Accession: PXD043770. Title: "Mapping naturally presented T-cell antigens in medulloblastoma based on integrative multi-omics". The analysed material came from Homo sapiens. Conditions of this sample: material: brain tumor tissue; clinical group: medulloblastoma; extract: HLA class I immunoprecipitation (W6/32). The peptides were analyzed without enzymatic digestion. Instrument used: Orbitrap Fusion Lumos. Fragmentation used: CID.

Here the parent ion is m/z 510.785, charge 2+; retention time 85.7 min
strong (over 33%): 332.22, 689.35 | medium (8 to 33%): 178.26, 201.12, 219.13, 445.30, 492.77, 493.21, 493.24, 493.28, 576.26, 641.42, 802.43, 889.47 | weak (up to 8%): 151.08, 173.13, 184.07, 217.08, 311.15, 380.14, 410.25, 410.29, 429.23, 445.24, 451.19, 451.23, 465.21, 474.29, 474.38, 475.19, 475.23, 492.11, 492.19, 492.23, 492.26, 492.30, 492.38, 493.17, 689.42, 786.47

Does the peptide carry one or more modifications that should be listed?
The answer is no.

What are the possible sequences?
SEYPVILSI
ID confidence: very strong

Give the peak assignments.
689.35 is b6 | 332.22 is y3 | 802.43 is b7 | 219.13 is y2 | 889.47 is b8 | 576.26 is b5 | 201.12 is y2-H2O | 445.30 is y4 | 641.42 is y6 | 380.14 is b3 | 217.08 is b2 | 786.47 is y7-H2O

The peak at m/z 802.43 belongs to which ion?
The ion at m/z 802.43 is b7, corresponding to the first 7 residues (SEYPVIL), charge 1+.

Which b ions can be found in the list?
b2, b3, b5, b6, b7 and b8.

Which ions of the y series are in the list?
y2, y3, y4 and y6.

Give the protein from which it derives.
1-phosphatidylinositol 4,5-bisphosphate phosphodiesterase gamma-1 (PLCG1, P19174), residues 405 to 413.